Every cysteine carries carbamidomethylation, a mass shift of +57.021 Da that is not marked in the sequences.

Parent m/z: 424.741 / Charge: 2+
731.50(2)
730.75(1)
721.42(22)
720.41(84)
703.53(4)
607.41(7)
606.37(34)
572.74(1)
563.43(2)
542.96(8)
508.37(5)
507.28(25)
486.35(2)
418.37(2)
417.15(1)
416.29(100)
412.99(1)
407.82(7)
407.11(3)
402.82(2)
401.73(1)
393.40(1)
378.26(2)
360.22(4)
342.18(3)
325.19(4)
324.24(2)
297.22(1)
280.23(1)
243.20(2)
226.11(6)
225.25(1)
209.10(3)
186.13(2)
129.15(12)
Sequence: KNVFNAR
How sure: near certain, 99%
Matched intensity: 54%; From protein: Oligopeptidase F (NWMN_0870, A0A0H3KBV6); Position in protein: 244-250; Measured neutral mass: 847.467 Da; Residues the ladder does not order: N5-R7
Fragment annotation:
226.11	b2-17
324.24	b3-18
325.19	b3-17
360.22	y3
507.28	y4
508.37	y4+i
606.37	y5
607.41	y5+i
720.41	y6
721.42	y6+i

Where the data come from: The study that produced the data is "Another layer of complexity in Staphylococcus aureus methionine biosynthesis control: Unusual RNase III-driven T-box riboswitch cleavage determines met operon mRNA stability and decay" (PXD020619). The sample was prepared from Staphylococcus aureus subsp. aureus str. Newman. The sample: strain: Newman; material: cells; medium: chemically defined medium without methionine; treatment: methionine addition after methionine deprivation; dose: 10 mM methionine; time: 240 min after methionine addition; method: Orbitrap Elite, label-free. Cleavage enzyme: trypsin. Peptide fragmentation: CID. Fragments were measured at unit resolution, so match them within 0.5 m/z.